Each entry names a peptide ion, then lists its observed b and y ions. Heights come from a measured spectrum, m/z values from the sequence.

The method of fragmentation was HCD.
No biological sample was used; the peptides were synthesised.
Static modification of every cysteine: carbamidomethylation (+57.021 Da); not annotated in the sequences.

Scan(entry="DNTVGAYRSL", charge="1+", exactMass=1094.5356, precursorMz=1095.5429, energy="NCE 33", moz=np.array([219.13, 230.08, 331.12, 375.24, 430.19, 487.21, 538.30, 558.25, 609.34, 666.36, 765.43, 866.47, 877.42, 964.45, 980.52]), relInt=np.array([10, 50, 110, 40, 20, 50, 30, 60, 20, 50, 40, 40, 140, 50, 1000]), ann=["y2", "b2", "b3", "y3", "b4", "b5", "y4", "b6", "y5", "y6", "y7", "y8", "b8", "b9", "y9"])

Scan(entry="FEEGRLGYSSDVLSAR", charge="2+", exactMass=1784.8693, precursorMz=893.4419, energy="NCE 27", moz=np.array([175.12, 246.16, 277.12, 333.19, 406.16, 446.27, 545.34, 619.28, 621.28, 660.37, 662.35, 670.81, 690.87, 732.37, 747.40, 755.39, 789.39, 819.91, 834.43, 952.45, 997.49, 1039.48, 1054.52, 1126.52, 1167.60, 1241.54, 1340.61, 1453.70, 1540.73, 1611.76]), relInt=np.array([210, 40, 60, 40, 30, 60, 870, 120, 50, 30, 20, 60, 840, 40, 40, 1000, 20, 20, 90, 30, 40, 40, 230, 20, 180, 810, 100, 110, 40, 130]), ann=["y1", "y2", "b2", "y3", "b3", "y4", "y5", "b5", "b11++", "y6", "y12++", "b12++", "y13++", "b6", "y7", "y14++", "b7", "y15++", "y8", "b8", "y9", "b9", "y10", "b10", "y11", "b11", "b12", "b13", "b14", "b15"])

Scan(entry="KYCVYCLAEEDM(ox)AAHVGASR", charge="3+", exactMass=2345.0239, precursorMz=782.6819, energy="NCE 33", moz=np.array([175.12, 262.15, 292.17, 313.67, 333.19, 349.19, 384.71, 390.21, 437.68, 452.20, 458.23, 489.28, 494.22, 515.74, 551.26, 580.26, 626.34, 644.78, 680.30, 697.37, 714.33, 716.30, 736.84, 768.41, 816.86, 874.36, 898.39, 915.45, 947.92, 987.44, 1027.94, 1030.47, 1058.48, 1109.47, 1159.52, 1187.52, 1288.56, 1316.56, 1359.60, 1431.59]), relInt=np.array([140, 110, 110, 380, 80, 110, 90, 1000, 80, 150, 200, 740, 30, 90, 230, 90, 920, 90, 140, 540, 230, 80, 100, 370, 120, 250, 220, 130, 60, 250, 120, 160, 220, 70, 140, 130, 150, 40, 90, 50]), ann=["y1", "y2", "b2", "y6++", "y3", "y7++", "y8++", "y4", "b6++", "b3", "y9++", "y5", "b7++", "y10++", "b4", "y11++", "y6", "y12++", "y13++", "y7", "b5", "b11++", "y14++", "y8", "y15++", "b6", "y16++", "y9", "y17++", "b7", "y18++", "y10", "b8", "y19++", "y11", "b9", "y12", "b10", "y13", "b11"])

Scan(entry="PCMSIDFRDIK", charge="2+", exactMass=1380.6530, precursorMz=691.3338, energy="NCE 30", moz=np.array([147.11, 258.09, 260.20, 375.22, 389.13, 476.16, 561.74, 618.28, 642.81, 678.39, 704.27, 793.42, 993.54, 1122.47, 1124.58, 1235.55, 1284.61]), relInt=np.array([450, 1000, 740, 40, 240, 180, 190, 200, 630, 760, 190, 380, 640, 790, 910, 130, 370]), ann=["y1", "b2", "y2", "y3", "b3", "b4", "b9++", "b10++", "y10++", "y5", "b6", "y6", "y8", "b9", "y9", "b10", "y10"])

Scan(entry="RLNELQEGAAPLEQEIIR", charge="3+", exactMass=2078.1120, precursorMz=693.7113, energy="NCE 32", moz=np.array([175.12, 288.20, 313.68, 377.71, 384.24, 401.29, 442.24, 470.75, 499.29, 506.26, 513.28, 530.33, 534.81, 626.36, 658.39, 754.42, 787.43, 883.46, 900.51, 940.48, 997.57, 1011.52, 1068.60, 1082.56, 1139.64, 1196.66, 1325.71]), relInt=np.array([120, 40, 50, 60, 20, 50, 140, 170, 450, 70, 170, 50, 60, 230, 170, 200, 280, 90, 180, 240, 1000, 210, 110, 280, 30, 50, 30]), ann=["y1", "y2", "b5++", "b6++", "b3", "y3", "b7++", "b8++", "y8++", "b9++", "b4", "y4", "y9++", "b5", "y5", "b6", "y6", "b7", "y7", "b8", "y8", "b9", "y9", "b10", "y10", "y11", "y12"])

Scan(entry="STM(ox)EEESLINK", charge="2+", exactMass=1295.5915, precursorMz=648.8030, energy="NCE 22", moz=np.array([147.11, 189.09, 261.16, 336.12, 374.24, 465.16, 487.32, 554.76, 574.36, 594.21, 605.29, 703.40, 723.25, 810.28, 832.44, 923.37, 961.48, 1036.45, 1108.52, 1150.49]), relInt=np.array([90, 130, 480, 80, 190, 110, 80, 1000, 180, 100, 150, 220, 80, 30, 230, 100, 380, 140, 190, 30]), ann=["y1", "b2", "y2", "b3", "y3", "b4", "y4", "y9++", "y5", "b5", "y10++", "y6", "b6", "b7", "y7", "b8", "y8", "b9", "y9", "b10"])

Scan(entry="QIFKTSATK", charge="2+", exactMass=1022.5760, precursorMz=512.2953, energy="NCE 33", moz=np.array([147.11, 242.15, 248.16, 318.19, 319.20, 389.22, 391.72, 406.23, 439.24, 448.27, 507.28, 635.37, 705.39, 782.44, 877.48]), relInt=np.array([427, 122, 256, 49, 98, 37, 159, 207, 61, 85, 573, 390, 37, 1000, 37]), ann=["y1", "b2", "y2", "y6++", "y3", "b3", "y7++", "y4", "b8++", "y8++", "y5", "y6", "b6", "y7", "b8"])

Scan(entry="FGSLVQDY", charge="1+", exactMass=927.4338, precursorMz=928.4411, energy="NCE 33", moz=np.array([182.08, 205.10, 292.13, 297.11, 405.21, 425.17, 504.28, 524.24, 632.34, 747.37]), relInt=np.array([450, 190, 1000, 120, 470, 260, 220, 50, 60, 70]), ann=["y1", "b2", "b3", "y2", "b4", "y3", "b5", "y4", "b6", "b7"])

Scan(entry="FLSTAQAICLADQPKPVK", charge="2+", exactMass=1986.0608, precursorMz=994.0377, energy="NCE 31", moz=np.array([147.11, 246.18, 261.16, 343.23, 348.19, 449.24, 471.33, 520.28, 568.38, 578.31, 634.86, 648.34, 670.37, 696.44, 719.37, 734.40, 769.92, 811.47, 820.45, 832.46, 863.96, 871.45, 882.50, 920.50, 920.98, 992.49, 995.59, 1155.62, 1176.61, 1268.70, 1339.74, 1467.80, 1538.84, 1639.88, 1726.92]), relInt=np.array([210, 30, 440, 720, 130, 20, 90, 120, 630, 40, 20, 120, 20, 280, 230, 70, 60, 200, 60, 70, 180, 140, 440, 30, 30, 30, 270, 1000, 30, 720, 660, 340, 180, 60, 90]), ann=["y1", "y2", "b2", "y3", "b3", "b4", "y4", "b5", "y5", "y10++", "y11++", "b6", "y12++", "y6", "b7", "y13++", "y14++", "y7", "y15++", "b8", "y16++", "b16++", "y8", "y17++", "b17++", "b9", "y9", "y10", "b11", "y11", "y12", "y13", "y14", "y15", "y16"])

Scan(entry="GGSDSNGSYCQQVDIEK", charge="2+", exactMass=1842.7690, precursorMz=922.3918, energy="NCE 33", moz=np.array([115.05, 147.11, 202.08, 276.16, 317.11, 389.24, 404.14, 504.27, 518.18, 575.21, 603.33, 731.39, 859.45, 1019.48, 1182.55, 1269.58, 1326.60, 1440.64, 1527.67]), relInt=np.array([60, 280, 220, 500, 190, 400, 160, 1000, 60, 30, 470, 320, 260, 680, 630, 280, 420, 130, 40]), ann=["b2", "y1", "b3", "y2", "b4", "y3", "b5", "y4", "b6", "b7", "y5", "y6", "y7", "y8", "y9", "y10", "y11", "y12", "y13"])

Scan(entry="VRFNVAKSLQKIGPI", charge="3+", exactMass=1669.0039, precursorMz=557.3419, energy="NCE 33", moz=np.array([132.10, 229.15, 256.18, 259.15, 286.18, 308.68, 344.20, 384.75, 399.26, 408.25, 451.76, 492.32, 508.31, 517.29, 527.36, 527.83, 572.34, 616.36, 636.38, 655.41, 687.39, 692.92, 707.92, 721.44, 768.50, 815.49, 855.53, 983.62]), relInt=np.array([20, 1000, 20, 10, 90, 10, 20, 10, 20, 10, 140, 60, 30, 140, 90, 10, 20, 210, 80, 100, 370, 80, 10, 90, 60, 100, 130, 40]), ann=["y1", "y2", "b2", "b4++", "y3", "b5++", "b6++", "y7++", "y4", "b7++", "b8++", "y9++", "b9++", "b4", "y5", "y10++", "b10++", "b5", "b11++", "y6", "b6", "b12++", "y13++", "b13++", "y7", "b7", "y8", "y9"])

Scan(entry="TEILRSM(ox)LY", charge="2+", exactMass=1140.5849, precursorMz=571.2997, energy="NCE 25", moz=np.array([182.08, 231.10, 295.17, 344.18, 424.22, 480.76, 685.33, 798.42, 847.43, 911.50, 960.52]), relInt=np.array([1000, 580, 247, 136, 173, 148, 210, 383, 296, 605, 358]), ann=["y1", "b2", "y2", "b3", "b7++", "b8++", "y5", "y6", "b7", "y7", "b8"])

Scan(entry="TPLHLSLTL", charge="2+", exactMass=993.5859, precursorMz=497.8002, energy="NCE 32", moz=np.array([132.10, 199.11, 233.15, 281.67, 312.19, 325.19, 346.23, 381.73, 432.25, 447.28, 449.25, 546.35, 562.33, 649.37, 683.41, 762.45, 796.49, 863.50, 893.55]), relInt=np.array([920, 80, 1000, 10, 40, 130, 20, 180, 190, 20, 320, 30, 390, 530, 20, 440, 20, 220, 20]), ann=["y1", "b2", "y2", "b5++", "b3", "b6++", "y3", "b7++", "b8++", "y8++", "b4", "y5", "b5", "b6", "y6", "b7", "y7", "b8", "y8"])

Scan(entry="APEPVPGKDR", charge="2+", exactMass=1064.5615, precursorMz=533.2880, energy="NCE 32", moz=np.array([169.10, 175.12, 286.66, 290.15, 298.14, 336.20, 384.72, 449.24, 475.26, 494.26, 497.77, 572.32, 671.38, 768.44, 891.46, 897.48, 994.53]), relInt=np.array([280, 70, 140, 10, 230, 20, 220, 40, 20, 60, 270, 600, 50, 1000, 10, 220, 20]), ann=["b2", "y1", "y5++", "y2", "b3", "y6++", "y7++", "y8++", "y4", "b5", "y9++", "y5", "y6", "y7", "b9", "y8", "y9"])